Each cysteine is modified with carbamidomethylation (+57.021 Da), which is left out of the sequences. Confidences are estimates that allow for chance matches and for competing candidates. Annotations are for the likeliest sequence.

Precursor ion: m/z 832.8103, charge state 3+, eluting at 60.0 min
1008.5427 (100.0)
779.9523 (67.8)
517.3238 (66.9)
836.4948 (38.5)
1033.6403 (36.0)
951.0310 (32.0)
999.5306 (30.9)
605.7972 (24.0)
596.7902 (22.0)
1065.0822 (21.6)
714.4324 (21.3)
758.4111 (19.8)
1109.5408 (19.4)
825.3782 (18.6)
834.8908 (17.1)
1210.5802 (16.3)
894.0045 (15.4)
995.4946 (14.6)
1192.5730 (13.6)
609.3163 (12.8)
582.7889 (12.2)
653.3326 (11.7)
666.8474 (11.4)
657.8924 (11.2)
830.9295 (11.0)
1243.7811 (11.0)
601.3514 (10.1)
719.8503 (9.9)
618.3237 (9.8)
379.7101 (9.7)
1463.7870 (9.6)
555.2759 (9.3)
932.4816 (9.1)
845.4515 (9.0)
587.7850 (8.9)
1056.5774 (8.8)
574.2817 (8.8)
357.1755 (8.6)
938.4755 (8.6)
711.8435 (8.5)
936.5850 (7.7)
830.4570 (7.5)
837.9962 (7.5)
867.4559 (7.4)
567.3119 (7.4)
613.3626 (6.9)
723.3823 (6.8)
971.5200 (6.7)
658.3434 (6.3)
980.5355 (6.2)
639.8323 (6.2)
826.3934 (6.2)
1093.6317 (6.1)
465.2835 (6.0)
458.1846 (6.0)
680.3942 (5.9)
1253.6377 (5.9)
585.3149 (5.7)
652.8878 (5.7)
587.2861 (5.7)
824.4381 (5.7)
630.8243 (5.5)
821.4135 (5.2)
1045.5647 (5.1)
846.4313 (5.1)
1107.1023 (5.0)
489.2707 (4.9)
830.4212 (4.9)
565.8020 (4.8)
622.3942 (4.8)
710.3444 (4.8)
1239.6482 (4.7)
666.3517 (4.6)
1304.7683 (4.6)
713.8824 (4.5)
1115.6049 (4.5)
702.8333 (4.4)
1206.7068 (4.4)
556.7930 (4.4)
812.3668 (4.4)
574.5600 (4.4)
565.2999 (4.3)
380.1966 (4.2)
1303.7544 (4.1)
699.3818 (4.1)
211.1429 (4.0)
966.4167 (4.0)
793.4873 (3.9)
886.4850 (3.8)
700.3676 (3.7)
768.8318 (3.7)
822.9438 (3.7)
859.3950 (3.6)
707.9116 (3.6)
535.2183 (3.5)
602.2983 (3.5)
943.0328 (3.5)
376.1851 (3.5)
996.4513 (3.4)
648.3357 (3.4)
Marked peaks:
y5: 613.3626
y8: 936.5850
y9: 1033.6403
y9^2: 517.3238
y11: 1243.7811
y11^2: 622.3942
b12: 1253.6377
b14: 1463.7870
b12-H2O^2: 618.3237
b13-H2O^2: 666.8474
b14-H2O^2: 723.3823
First choice: QLLHALQSTSSSPLPPLLPVELR 60%

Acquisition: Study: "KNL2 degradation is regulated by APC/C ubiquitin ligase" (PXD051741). This one is from Arabidopsis thaliana. Conditions of this sample: extract: IgG bead affinity purification, in-gel tryptic digest. The sample was digested using trypsin. The instrument was maXis.